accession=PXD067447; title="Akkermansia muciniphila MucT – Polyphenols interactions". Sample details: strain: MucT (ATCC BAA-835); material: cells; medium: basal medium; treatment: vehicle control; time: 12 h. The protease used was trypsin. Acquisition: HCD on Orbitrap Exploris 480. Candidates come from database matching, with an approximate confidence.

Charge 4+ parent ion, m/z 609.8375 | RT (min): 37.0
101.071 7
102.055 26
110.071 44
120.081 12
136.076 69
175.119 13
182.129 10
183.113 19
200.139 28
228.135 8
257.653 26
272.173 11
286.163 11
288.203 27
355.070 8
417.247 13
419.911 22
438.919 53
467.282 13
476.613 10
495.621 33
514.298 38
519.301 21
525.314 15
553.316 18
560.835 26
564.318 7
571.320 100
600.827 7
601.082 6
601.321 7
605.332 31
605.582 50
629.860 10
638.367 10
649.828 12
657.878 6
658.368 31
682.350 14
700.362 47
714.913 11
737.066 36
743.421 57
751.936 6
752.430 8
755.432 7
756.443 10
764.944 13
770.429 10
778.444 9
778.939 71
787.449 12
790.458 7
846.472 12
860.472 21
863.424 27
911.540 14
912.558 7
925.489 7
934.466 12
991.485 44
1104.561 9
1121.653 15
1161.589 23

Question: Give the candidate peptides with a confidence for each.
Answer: QVAARPLAFLAHGLGAYEGPELR
How sure: confident

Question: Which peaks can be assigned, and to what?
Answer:
ion	m/z
a1	101.07
immonium E	102.06
immonium H	110.07
immonium F	120.08
immonium Y	136.08
y1	175.12
a2	200.14
b2	228.14
y4++	257.65
y5++	286.16
y2	288.20
y3	417.25
y4	514.30
b11-H2O++	560.84
y5	571.32
precursor-NH3++++	605.58
b12-NH3++	629.86
b12++	638.37
y12++	649.83
b13-H2O++	657.88
b13-NH3++	658.37
y6-H2O	682.35
y6	700.36
b14-NH3++	714.91
y21+++	737.07
b15-NH3++	743.42
b15++	751.94
b16-H2O++	778.44
b16-NH3++	778.94
b16++	787.45
b8-NH3	790.46
b17-NH3++	860.47
y7	863.42
y8	934.47
y9	991.49
y10	1104.56
b11-NH3	1121.65
y11	1161.59

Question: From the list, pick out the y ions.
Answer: y1, y2, y3, y4, y5, y6, y7, y8, y9, y10, y11, y12 and y21.

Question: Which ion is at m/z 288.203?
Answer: m/z 288.203 = y2; the last 2 residues (LR), charge 1+.